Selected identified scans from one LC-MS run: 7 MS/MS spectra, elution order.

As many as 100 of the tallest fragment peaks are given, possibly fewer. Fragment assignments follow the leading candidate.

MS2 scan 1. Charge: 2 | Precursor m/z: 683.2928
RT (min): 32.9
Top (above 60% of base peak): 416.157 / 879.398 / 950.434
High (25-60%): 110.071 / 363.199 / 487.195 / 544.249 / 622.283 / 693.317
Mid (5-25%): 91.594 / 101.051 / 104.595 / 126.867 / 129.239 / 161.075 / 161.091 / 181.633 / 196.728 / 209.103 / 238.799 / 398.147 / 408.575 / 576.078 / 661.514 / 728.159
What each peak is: 363.199 is y3 | 622.283 is y6 | 693.317 is y7 | 879.398 is y8 | 950.434 is y9 | 544.249 is y10²⁺ | 416.157 is b3 | 487.195 is b4 | 398.147 is b3-H2O | 209.103 is internal HA | 110.071 is imm H
First choice: DYHAWASGDTSR (99%)
Taxon: Arabidopsis thaliana

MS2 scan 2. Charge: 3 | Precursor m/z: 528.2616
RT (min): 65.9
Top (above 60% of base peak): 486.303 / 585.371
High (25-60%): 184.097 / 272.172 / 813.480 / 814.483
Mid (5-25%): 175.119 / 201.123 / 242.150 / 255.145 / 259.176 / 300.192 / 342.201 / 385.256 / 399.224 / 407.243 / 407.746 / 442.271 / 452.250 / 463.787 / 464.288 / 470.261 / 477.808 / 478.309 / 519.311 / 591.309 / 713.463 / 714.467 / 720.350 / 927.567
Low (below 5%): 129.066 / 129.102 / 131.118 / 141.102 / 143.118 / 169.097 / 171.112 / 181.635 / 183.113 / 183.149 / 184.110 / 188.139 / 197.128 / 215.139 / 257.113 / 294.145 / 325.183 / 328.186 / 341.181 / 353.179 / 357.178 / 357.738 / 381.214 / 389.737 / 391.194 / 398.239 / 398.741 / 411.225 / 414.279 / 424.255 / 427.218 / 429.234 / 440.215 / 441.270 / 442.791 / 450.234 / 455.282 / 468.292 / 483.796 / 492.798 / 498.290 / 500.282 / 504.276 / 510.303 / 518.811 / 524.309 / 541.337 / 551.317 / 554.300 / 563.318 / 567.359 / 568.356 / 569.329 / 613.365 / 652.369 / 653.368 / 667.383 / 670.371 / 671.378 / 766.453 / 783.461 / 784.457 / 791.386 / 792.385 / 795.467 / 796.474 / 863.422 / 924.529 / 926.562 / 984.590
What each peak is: 175.119 is y1 | 391.194 is y3 | 504.276 is y4 | 591.309 is y5 | 720.350 is y6 | 791.386 is y7 | 169.097 is b2 | 353.179 is b4 | 450.234 is b5 | 563.318 is b6 | 792.385 is b8 | 863.422 is b9 | 141.102 is a2 | 325.183 is a4
First choice: APPSPLNDAESLSER (90%)

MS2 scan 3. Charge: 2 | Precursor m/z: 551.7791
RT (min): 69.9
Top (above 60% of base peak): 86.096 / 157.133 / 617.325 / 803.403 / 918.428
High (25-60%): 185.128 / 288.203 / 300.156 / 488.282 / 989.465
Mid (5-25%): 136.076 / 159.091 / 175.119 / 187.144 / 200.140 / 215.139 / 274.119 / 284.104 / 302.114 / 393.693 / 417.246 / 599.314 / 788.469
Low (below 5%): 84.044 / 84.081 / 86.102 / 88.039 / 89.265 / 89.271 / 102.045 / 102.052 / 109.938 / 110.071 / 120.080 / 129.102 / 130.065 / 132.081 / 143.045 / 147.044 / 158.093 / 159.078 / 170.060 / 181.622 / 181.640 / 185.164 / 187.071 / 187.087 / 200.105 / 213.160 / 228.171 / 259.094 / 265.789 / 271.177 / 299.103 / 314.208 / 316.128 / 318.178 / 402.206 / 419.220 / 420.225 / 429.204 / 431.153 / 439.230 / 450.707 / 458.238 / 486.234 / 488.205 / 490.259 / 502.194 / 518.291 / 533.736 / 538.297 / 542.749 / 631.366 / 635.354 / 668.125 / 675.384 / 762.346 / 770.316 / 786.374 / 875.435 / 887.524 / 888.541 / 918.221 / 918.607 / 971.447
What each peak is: 175.119 is y1 | 288.203 is y2 | 417.246 is y3 | 488.282 is y4 | 617.325 is y5 | 803.403 is y6 | 402.206 is y6²⁺ | 918.428 is y7 | 989.465 is y8 | 185.128 is b2 | 300.156 is b3 | 486.234 is b4 | 158.093 is y1-NH3 | 271.177 is y2-NH3 | 599.314 is y5-H2O | 786.374 is y6-NH3 | 393.693 is y6-NH3²⁺ | 157.133 is a2 | 458.238 is a4 | 159.078 is internal AD-CO | 187.071 is internal AD | 274.119 is internal DW-CO | 302.114 is internal DW | 316.128 is internal WE | 431.153 is internal DWE | 502.194 is internal ADWE | 84.044 is imm E-H2O | 86.096 is imm L/I | 88.039 is imm D | 159.091 is imm W
First choice: LADWEAELR (99%)

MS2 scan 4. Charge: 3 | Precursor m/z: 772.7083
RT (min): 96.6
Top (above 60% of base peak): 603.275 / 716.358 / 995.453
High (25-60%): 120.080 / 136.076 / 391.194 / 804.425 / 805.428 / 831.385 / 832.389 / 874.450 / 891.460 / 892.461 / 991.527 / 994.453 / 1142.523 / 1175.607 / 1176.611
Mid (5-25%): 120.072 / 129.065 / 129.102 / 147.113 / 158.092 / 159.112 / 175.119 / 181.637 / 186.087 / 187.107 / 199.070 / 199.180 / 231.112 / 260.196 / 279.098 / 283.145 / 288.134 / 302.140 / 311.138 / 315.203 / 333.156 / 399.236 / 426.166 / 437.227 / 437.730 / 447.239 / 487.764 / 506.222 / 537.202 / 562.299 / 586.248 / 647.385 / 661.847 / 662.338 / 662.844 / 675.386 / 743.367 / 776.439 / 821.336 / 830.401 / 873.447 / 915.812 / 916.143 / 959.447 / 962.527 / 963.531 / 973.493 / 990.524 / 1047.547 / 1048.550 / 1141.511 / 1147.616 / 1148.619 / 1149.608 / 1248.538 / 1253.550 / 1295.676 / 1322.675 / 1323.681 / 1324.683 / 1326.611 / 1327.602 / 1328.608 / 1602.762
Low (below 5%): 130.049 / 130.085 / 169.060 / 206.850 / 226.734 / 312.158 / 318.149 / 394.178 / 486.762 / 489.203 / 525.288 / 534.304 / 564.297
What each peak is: 175.119 is y1 | 391.194 is y3 | 506.222 is y4 | 603.275 is y5 | 302.140 is y5²⁺ | 716.358 is y6 | 831.385 is y7 | 994.453 is y8 | 1141.511 is y9 | 1326.611 is y11 | 959.447 is y16²⁺ | 399.236 is b3 | 562.299 is b4 | 675.386 is b5 | 804.425 is b6 | 891.460 is b7 | 990.524 is b8 | 1047.547 is b9 | 1175.607 is b10 | 1322.675 is b11 | 661.847 is b11²⁺ | 743.367 is b12²⁺ | 158.092 is y1-NH3 | 586.248 is y5-NH3 | 873.447 is b7-H2O | 437.227 is b7-H2O²⁺ | 973.493 is b8-NH3 | 486.762 is b8-H2O²⁺ | 534.304 is a4 | 647.385 is a5 | 962.527 is a8 | 1147.616 is a10 | 159.112 is internal SV-CO | 186.087 is internal GQ | 187.107 is internal SV | 279.098 is internal YD | 283.145 is internal FY-CO | 311.138 is internal FY | 333.156 is internal GQF | 426.166 is internal FYD | 120.080 is imm F | 136.076 is imm Y | 963.531 is a8+i | 1148.619 is a10+i
First choice: RLEYLESVGQFYDLPDSER (99%)
Taxon: Arabidopsis thaliana

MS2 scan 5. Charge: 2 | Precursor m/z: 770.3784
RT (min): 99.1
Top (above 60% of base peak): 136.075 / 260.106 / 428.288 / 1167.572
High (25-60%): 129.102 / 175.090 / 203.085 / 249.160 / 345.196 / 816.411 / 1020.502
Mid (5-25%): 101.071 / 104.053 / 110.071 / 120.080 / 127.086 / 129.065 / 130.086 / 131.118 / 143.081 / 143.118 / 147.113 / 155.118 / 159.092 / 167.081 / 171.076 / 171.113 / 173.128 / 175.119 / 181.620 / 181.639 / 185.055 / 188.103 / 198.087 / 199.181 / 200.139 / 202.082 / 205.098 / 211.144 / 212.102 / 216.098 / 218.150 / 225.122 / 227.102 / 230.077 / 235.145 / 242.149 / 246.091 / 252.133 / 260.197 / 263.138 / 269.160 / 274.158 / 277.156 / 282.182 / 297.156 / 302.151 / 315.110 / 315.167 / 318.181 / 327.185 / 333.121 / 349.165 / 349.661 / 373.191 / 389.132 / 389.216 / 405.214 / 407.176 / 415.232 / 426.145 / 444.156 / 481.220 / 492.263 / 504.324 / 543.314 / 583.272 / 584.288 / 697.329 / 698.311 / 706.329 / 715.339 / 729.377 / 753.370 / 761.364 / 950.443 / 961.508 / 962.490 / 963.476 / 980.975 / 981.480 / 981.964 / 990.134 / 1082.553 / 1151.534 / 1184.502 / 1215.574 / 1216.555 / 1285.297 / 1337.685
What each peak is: 147.113 is y1 | 218.150 is y2 | 428.288 is y4 | 543.314 is y5 | 729.377 is y7 | 816.411 is y8 | 963.476 is y9 | 1020.502 is y10 | 1167.572 is y11 | 584.288 is y11²⁺ | 1337.685 is y13 | 203.085 is b2 | 260.106 is b3 | 373.191 is b4 | 129.102 is y1-H2O | 130.086 is y1-NH3 | 200.139 is y2-H2O | 175.090 is a2 | 345.196 is a4 | 282.182 is internal PIA | 302.151 is internal MGI | 318.181 is internal GIF | 389.132 is internal SGED | 104.053 is imm M | 120.080 is imm F
First choice: AMGIFGFSGEDPIAK (99%)

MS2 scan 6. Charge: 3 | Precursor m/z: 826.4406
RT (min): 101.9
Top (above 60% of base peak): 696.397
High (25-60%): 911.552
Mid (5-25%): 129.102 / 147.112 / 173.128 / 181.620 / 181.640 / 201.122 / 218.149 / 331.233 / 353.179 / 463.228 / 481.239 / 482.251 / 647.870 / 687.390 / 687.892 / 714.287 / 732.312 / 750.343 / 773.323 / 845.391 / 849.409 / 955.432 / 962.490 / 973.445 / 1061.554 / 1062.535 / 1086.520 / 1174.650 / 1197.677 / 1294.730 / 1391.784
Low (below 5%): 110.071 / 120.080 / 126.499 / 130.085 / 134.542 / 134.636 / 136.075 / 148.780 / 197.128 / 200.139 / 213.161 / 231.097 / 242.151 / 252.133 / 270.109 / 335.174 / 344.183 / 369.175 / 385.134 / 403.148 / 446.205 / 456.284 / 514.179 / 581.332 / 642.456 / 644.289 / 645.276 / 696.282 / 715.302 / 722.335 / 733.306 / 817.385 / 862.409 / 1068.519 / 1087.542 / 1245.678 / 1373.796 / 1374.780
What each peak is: 147.112 is y1 | 218.149 is y2 | 331.233 is y3 | 642.456 is y6 | 911.552 is y9 | 456.284 is y9²⁺ | 1197.677 is y12 | 1294.730 is y13 | 647.870 is y13²⁺ | 1391.784 is y14 | 696.397 is y14²⁺ | 201.122 is b2 | 732.312 is b7 | 845.391 is b8 | 973.445 is b9 | 1086.520 is b10 | 129.102 is y1-H2O | 130.085 is y1-NH3 | 200.139 is y2-H2O | 687.390 is y14-H2O²⁺ | 687.892 is y14-NH3²⁺ | 369.175 is b4-H2O | 714.287 is b7-H2O | 955.432 is b9-H2O | 1068.519 is b10-H2O | 173.128 is a2 | 213.161 is internal VL | 231.097 is internal TE | 242.151 is internal LQ | 252.133 is internal PPG | 270.109 is internal PGD | 344.183 is internal TEL | 353.179 is internal PPGT | 403.148 is internal EGDT | 481.239 is internal PPGTQ | 581.332 is internal PGDVLV
First choice: TVEGDTELQIPPGTQPGDVLVLAK (99%)

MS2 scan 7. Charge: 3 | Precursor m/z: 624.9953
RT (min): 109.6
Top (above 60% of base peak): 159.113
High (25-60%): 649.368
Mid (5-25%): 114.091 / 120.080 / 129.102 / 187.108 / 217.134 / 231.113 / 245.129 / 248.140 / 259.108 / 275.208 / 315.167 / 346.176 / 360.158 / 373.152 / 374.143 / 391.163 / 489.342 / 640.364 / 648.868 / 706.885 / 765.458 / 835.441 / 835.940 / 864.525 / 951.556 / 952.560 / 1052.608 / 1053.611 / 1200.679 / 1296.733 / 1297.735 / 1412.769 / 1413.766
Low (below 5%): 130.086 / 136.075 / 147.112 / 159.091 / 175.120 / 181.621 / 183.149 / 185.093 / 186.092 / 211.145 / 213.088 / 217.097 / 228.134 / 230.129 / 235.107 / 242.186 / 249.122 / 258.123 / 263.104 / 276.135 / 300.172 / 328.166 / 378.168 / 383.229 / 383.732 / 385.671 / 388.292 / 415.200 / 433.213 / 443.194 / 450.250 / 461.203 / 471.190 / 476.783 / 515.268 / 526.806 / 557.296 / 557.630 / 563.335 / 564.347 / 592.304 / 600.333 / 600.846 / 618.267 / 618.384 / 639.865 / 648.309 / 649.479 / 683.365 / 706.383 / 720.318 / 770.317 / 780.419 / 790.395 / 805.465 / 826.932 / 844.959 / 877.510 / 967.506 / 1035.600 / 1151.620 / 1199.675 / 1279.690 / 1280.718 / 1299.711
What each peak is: 147.112 is y1 | 275.208 is y2 | 388.292 is y3 | 489.342 is y4 | 618.384 is y5 | 765.458 is y6 | 383.229 is y6²⁺ | 864.525 is y7 | 951.556 is y8 | 1052.608 is y9 | 526.806 is y9²⁺ | 1199.675 is y10 | 600.333 is y10²⁺ | 1296.733 is y11 | 648.868 is y11²⁺ | 706.383 is y12²⁺ | 187.108 is b2 | 315.167 is b3 | 129.102 is y1-H2O | 130.086 is y1-NH3 | 1279.690 is y11-NH3 | 639.865 is y11-H2O²⁺ | 640.364 is y11-NH3²⁺ | 835.441 is y14-NH3²⁺ | 159.113 is a2 | 185.093 is internal DP-CO | 213.088 is internal DP | 217.134 is internal PF-CO | 228.134 is internal VQ | 235.107 is internal FD-CO | 242.186 is internal LK | 245.129 is internal PF | 248.140 is internal QF-CO | 263.104 is internal FD | 276.135 is internal QF | 328.166 is internal PFT-H2O | 346.176 is internal PFT | 360.158 is internal FDP | 378.168 is internal FET | 391.163 is internal QFD | 433.213 is internal PFTS | 461.203 is internal DPFT | 120.080 is imm F | 835.940 is y14-NH3²⁺+i | 1053.611 is y9+i
First choice: SVQFDPFTSVFETLKK (99%)

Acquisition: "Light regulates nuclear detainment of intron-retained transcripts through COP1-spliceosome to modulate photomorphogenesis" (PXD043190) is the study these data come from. The sample was sourced from Arabidopsis thaliana. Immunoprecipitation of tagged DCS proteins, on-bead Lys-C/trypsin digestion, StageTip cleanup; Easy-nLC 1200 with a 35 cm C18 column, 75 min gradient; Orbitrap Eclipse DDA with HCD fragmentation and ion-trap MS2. Sample details: genotype: DCS3 overexpression (HA tag); treatment: immunoprecipitation bait DCS3 (HA tag). The protease here was trypsin. Fragmentation = HCD.